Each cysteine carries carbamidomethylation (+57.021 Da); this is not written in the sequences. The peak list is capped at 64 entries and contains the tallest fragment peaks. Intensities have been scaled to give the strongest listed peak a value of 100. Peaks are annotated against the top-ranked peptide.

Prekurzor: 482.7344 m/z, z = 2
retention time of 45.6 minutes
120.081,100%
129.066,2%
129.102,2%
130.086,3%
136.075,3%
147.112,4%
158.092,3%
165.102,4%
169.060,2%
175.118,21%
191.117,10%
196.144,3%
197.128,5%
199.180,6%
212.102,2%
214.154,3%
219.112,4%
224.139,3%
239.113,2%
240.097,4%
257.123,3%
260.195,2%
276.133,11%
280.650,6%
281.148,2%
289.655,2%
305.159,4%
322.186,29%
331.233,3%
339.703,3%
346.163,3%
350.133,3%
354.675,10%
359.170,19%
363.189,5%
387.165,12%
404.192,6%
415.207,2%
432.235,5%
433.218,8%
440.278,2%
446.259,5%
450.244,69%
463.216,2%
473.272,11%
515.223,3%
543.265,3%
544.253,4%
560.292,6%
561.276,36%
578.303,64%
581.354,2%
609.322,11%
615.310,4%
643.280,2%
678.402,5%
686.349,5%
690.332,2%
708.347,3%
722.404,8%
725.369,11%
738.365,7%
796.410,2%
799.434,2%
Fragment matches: y1 = 175.12, y2 = 322.19, y3 = 450.24, y4 = 578.30, y4^2 = 289.66, y5 = 725.37, y5^2 = 363.19, y6 = 796.41, b2 = 169.06, b3 = 240.10, b4 = 387.17, b5 = 515.22, b6 = 643.28, y1-NH3 = 158.09, y2-NH3 = 305.16, y3-H2O = 432.24, y3-NH3 = 433.22, y4-H2O = 560.29, y4-NH3 = 561.28, y5-NH3 = 708.35, y5-NH3^2 = 354.68, a3 = 212.10, a4 = 359.17, int GA = 129.07, int AF-CO = 191.12, int AF = 219.11, int QQ = 257.12, int FQ = 276.13, int FQQ = 404.19, Imm-F = 120.08
Best hit: [Gln->pyro-Glu]-QGAFQQFR 99%
Modified residues: cyclisation to pyroglutamate on the N-terminus | Theoretical neutral mass: 963.4563 Da | Error: -2.1 ppm | Backbone bonds with an ion: 6 of 7 | Taxon: Homo sapiens | Order not fixed by the main ion series: Q1-G2

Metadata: Species sampled: Homo sapiens. The peptides result from digestion with trypsin. Ions fragmented via HCD.